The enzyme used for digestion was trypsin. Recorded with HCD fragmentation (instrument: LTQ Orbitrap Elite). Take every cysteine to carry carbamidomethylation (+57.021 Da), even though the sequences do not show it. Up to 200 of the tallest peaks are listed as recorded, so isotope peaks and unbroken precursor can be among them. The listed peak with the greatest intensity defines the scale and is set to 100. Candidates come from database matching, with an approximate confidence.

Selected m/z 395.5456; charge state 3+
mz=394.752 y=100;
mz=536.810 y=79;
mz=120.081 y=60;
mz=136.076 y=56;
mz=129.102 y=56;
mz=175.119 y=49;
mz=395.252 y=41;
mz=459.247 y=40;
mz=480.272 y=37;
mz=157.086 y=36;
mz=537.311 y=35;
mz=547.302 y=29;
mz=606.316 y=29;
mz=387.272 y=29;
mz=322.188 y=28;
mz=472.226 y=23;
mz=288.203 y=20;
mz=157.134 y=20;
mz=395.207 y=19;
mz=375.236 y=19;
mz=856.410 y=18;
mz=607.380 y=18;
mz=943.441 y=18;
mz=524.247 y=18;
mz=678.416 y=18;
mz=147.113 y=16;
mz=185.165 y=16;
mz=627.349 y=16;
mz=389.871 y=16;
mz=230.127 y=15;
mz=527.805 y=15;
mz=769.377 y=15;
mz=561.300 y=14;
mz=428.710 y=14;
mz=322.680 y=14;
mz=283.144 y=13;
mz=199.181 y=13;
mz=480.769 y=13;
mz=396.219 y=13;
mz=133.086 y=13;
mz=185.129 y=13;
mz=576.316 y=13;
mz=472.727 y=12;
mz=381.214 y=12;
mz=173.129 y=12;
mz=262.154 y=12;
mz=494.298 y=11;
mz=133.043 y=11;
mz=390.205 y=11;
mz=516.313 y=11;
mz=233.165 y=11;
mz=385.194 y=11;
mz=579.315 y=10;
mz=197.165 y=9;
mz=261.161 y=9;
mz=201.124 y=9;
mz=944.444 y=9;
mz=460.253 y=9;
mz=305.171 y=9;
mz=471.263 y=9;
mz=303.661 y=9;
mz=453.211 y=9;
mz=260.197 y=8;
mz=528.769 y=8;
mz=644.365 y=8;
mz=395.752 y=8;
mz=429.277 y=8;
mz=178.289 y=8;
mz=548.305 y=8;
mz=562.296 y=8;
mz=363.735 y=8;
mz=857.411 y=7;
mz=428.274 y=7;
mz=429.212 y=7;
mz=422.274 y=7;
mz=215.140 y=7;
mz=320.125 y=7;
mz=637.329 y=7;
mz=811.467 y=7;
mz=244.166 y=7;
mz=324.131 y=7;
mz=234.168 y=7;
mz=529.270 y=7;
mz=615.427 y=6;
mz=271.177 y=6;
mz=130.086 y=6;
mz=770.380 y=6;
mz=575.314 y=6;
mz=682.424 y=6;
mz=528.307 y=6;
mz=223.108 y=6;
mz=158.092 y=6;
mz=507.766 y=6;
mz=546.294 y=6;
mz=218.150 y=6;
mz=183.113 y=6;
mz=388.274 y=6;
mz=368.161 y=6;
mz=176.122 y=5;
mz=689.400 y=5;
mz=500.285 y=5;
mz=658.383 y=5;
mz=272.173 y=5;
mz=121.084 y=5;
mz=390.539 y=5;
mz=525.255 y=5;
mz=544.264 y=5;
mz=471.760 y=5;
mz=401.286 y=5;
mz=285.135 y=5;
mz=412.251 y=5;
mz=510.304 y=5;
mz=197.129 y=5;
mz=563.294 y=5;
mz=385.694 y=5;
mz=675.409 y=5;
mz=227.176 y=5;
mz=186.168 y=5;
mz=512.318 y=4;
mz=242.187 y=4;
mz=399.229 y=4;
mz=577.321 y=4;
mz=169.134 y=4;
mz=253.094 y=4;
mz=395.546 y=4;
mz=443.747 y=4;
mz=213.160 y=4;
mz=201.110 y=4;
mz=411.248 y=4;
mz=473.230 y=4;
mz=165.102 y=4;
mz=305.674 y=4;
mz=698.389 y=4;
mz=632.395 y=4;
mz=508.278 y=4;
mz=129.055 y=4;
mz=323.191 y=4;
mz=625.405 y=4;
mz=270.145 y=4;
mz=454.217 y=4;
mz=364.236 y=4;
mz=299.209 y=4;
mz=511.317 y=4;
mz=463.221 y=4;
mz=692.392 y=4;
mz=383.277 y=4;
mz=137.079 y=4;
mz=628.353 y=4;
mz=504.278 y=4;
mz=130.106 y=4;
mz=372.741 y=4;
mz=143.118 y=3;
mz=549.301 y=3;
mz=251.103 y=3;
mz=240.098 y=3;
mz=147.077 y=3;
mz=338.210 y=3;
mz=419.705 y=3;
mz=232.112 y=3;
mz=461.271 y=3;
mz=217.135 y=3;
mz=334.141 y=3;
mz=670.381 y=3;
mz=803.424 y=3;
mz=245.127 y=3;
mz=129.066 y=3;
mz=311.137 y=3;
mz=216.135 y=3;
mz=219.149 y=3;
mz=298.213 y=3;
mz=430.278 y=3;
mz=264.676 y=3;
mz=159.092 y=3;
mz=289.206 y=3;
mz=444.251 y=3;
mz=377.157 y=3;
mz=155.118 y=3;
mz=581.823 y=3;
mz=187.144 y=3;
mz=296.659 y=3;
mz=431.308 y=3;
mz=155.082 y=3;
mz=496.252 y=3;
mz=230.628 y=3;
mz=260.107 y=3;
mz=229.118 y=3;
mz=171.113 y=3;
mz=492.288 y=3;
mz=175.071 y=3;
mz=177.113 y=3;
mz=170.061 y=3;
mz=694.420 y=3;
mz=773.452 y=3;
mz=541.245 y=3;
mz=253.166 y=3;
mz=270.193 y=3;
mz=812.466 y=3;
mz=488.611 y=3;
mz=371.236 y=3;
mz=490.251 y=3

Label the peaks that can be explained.
175.119  y1
322.188  y2
459.247  y3
230.127  y3^2+
606.316  y4
303.661  y4^2+
769.377  y5
385.194  y5^2+
856.410  y6
428.710  y6^2+
943.441  y7
472.226  y7^2+
528.769  y8^2+
242.187  b2
579.315  b5
158.092  y1-NH3
419.705  y6-H2O^2+
463.221  y7-H2O^2+
399.229  b4-NH3
561.300  b5-H2O
389.871  prec-NH3^3+
395.546  prec^3+
120.081  imm(F)
136.076  imm(Y)
121.084  imm(F) 13C
137.079  imm(Y) 13C
176.122  y1 13C
230.628  y3^2+ 13C
323.191  y2 13C
385.694  y5^2+ 13C
390.205  prec-NH3^3+ 13C
390.539  prec-NH3^3+ 13C2
429.212  y6^2+ 13C
460.253  y3 13C
472.727  y7^2+ 13C
473.230  y7^2+ 13C2
529.270  y8^2+ 13C
770.380  y5 13C
857.411  y6 13C
944.444  y7 13C

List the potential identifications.
1. KLSSYFHFR, 0.99
Apparently also in the isolation window: LAILYAK (2+, m/z 396.26): y1 147.113, b2 185.129, y2 218.150, b3 298.213, y3 381.214, y4 494.298, y5 607.380, y6 678.416